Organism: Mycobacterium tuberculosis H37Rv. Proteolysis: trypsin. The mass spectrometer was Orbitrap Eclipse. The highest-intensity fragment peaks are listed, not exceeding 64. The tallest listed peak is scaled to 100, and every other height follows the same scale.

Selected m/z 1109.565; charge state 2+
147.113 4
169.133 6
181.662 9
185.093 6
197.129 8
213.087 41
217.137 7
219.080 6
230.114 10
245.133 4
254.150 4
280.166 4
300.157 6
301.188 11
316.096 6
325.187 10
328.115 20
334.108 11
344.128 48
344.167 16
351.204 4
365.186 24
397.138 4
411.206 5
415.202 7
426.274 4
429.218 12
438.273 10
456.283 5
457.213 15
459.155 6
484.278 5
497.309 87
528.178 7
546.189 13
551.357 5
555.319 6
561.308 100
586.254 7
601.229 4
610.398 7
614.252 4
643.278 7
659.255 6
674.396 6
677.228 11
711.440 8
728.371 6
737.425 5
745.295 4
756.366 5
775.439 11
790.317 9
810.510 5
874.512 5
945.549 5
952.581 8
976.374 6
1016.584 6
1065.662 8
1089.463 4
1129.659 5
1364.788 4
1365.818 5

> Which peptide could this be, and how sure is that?
MSDPDMIEGIIAAVTIPVM[Oxidation]AK (prob. 99%)

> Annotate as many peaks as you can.
y(1) 147.113
y(3) 365.186
y(5) 561.308
y(6) 674.396
y(7) 775.439
y(8) 874.512
y(9) 945.549
y(10) 1016.584
y(11) 1129.659
b(2) 219.080
b(3) 334.108
b(5) 546.189
b(6) 677.228
b(7) 790.317
b(9) 976.374
b(10) 1089.463
y(3)-CH4SO 301.188
y(5)-CH4SO 497.309
y(6)-CH4SO 610.398
y(7)-CH4SO 711.440
y(8)-CH4SO 810.510
y(10)-CH4SO 952.581
b(3)-H2O 316.096
b(5)-H2O 528.178
int IEG 300.157
int DPD 328.115
int PDM 344.128
int PVM[Oxidation] 344.167
int PVM[Oxidation]A 415.202
int PDMI 457.213
int DPDM 459.155
int PDMIE 586.254
int PDMIEG 643.278

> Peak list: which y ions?
y1, y3, y5, y6, y7, y8, y9, y10 and y11.

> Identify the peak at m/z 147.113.
m/z 147.113: y(1), the last residue (K), charge 1+.

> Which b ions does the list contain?
b2, b3, b5, b6, b7, b9 and b10.

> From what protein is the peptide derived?
Pyridoxal 5'-phosphate synthase subunit PdxS (pdxS, P9WII9), residues 66 to 86.